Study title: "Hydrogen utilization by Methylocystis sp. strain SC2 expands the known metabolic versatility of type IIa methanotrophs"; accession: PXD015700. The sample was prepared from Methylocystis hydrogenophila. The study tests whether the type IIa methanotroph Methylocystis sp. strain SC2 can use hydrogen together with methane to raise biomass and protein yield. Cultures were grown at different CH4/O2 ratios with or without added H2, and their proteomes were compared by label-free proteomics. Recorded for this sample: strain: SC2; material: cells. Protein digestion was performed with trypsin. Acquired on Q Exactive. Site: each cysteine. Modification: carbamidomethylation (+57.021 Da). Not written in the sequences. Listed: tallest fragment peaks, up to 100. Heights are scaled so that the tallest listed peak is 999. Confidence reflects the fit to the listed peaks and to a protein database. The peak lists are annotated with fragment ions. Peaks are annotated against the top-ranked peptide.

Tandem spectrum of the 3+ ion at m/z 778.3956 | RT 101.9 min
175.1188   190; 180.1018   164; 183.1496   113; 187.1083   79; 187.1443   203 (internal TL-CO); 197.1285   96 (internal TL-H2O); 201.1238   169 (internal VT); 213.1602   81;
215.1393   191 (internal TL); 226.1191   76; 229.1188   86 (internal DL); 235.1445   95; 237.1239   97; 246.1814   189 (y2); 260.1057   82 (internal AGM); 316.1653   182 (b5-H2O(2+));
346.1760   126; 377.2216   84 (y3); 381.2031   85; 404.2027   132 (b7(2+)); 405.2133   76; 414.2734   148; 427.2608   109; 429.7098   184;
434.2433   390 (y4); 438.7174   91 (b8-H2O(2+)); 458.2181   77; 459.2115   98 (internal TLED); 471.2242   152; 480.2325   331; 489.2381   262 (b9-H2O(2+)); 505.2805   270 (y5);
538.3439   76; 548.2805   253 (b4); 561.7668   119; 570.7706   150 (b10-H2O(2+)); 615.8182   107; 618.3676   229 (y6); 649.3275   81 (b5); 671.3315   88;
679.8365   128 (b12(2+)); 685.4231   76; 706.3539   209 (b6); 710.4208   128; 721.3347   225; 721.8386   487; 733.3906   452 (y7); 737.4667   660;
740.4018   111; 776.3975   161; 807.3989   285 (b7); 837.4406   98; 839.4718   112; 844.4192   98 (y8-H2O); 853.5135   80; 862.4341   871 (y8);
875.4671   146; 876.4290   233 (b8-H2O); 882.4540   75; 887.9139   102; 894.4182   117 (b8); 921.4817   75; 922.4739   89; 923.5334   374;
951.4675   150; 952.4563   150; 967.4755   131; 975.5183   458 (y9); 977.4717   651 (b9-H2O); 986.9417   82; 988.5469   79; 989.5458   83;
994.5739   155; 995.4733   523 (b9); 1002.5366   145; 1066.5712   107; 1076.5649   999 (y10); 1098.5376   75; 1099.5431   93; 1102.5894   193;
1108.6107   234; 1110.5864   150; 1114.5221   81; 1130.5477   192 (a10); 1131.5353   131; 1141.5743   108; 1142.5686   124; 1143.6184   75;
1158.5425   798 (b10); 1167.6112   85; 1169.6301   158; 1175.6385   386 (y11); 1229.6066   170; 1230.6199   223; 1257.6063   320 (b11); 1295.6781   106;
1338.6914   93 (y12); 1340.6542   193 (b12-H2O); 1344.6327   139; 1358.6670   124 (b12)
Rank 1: RLYDTGTSTYVTLEDLAGMVK 0.99
Formula: C102H165N25O35S; Calculated monoisotopic mass: 2332.1621 Da; Intensity explained: 54%; Backbone bonds with an ion: 16 of 20; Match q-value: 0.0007